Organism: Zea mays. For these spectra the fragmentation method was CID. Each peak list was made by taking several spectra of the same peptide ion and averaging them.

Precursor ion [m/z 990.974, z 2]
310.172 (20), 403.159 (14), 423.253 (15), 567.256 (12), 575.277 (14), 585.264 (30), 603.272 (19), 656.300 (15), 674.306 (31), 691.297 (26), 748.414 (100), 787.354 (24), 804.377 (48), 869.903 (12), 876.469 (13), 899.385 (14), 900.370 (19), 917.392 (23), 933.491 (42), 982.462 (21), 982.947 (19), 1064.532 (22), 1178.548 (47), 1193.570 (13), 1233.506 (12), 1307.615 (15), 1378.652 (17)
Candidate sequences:
#1 ELC(+57.02)SLANEMGQPDLIYK 99%
Elemental formula: C85H137N21O29S2; Explained intensity: 70%; Bond coverage: 11 of 16; Residues whose order the peaks leave open: E1-L2, S4-L5, P12-L14, Y16-K17
Assigned peaks:
y6 748.414
y8 933.491
b6 674.306
b5-H2O 585.264
b8 917.392
y9 1064.532
y2 310.172
b5 603.272
b8-NH3 900.370
y12 1378.652
y3 423.253
b6-H2O 656.300
y11 1307.615
b3 403.159
a5 575.277
b8-H2O 899.385
y10 1193.570
y7 876.469
y15^2 869.903
b11 1233.506